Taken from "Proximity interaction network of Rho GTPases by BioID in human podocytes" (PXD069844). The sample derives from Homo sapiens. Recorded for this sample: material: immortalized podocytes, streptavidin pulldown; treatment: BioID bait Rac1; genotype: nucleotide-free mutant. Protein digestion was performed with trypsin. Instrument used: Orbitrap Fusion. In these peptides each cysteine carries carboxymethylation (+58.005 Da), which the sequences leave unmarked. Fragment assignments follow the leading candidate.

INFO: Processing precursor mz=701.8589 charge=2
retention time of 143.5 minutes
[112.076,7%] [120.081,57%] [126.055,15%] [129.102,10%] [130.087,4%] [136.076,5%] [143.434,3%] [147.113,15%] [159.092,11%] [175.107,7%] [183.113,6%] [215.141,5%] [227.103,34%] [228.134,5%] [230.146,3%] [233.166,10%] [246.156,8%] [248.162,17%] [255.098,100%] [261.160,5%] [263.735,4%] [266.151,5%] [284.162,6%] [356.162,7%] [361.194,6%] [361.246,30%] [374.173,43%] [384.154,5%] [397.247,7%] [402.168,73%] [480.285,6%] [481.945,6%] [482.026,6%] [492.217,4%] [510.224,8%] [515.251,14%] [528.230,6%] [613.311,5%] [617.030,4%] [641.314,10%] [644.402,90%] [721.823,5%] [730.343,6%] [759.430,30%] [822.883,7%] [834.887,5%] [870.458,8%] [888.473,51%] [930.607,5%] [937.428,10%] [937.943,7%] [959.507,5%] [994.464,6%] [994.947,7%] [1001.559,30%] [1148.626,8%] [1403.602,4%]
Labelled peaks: y1 +K at 147.11, y2 +T at 248.16, y3 +L at 361.25, y6 +PSV at 644.40, y7 +D at 759.43, y8 +E at 888.47, y9 +L at 1001.56, y10 +F at 1148.63, b1 +[+27.9949]-P at 126.06, b2 +E at 255.10, b3 +F at 402.17, b4 +L at 515.25, y1-H2O at 129.10, y1-NH3 at 130.09, y8-H2O at 870.46, b3-H2O at 384.15, a2 at 227.10, a3 at 374.17, int LT at 215.14, int FL-CO at 233.17, int FL at 261.16, int PSV-H2O at 266.15, int PSV at 284.16, int PSVL at 397.25, immonium F at 120.08
Suggested sequence: [+27.9949]-PEFLEDPSVLTK
How sure: 85%
Competing matches: anything else (prob. 15%)
Precursor mass error: +0.3 ppm; Explained intensity: 78%; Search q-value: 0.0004; Observed mass: 1401.703 Da